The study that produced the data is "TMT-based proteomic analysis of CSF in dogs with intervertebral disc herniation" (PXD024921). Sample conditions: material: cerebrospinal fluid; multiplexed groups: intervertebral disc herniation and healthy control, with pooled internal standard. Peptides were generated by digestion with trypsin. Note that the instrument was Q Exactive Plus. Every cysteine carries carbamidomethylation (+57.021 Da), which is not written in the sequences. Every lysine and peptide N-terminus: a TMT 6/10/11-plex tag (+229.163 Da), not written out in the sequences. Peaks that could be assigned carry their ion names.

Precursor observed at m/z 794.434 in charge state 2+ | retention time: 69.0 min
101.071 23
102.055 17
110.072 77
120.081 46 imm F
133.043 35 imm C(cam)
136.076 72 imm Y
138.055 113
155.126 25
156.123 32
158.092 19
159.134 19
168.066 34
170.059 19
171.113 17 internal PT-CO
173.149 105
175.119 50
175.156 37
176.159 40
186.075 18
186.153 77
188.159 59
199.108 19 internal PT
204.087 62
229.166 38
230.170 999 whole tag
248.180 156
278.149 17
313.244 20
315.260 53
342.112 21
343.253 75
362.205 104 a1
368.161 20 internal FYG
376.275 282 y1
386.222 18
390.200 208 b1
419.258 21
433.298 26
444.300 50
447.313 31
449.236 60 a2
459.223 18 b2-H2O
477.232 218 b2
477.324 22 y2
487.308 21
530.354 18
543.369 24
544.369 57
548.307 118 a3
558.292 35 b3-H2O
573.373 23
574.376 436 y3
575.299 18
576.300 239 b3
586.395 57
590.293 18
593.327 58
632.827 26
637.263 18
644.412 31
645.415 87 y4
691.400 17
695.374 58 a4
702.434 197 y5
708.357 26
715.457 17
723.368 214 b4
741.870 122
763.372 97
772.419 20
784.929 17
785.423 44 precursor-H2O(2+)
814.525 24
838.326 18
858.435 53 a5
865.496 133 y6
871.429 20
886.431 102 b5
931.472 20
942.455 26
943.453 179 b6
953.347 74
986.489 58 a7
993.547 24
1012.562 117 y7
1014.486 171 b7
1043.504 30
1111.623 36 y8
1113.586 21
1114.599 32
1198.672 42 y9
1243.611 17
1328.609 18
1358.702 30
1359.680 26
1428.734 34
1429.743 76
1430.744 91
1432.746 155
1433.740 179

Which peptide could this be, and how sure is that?
CSVFYGAPTK
Assignment confidence: 99%

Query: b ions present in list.
b1, b2, b3, b4, b5, b6 and b7.

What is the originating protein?
C4a anaphylatoxin (SKIC2, A0A8I3NH95), residues 1720 to 1729 (shared; other genes: 1).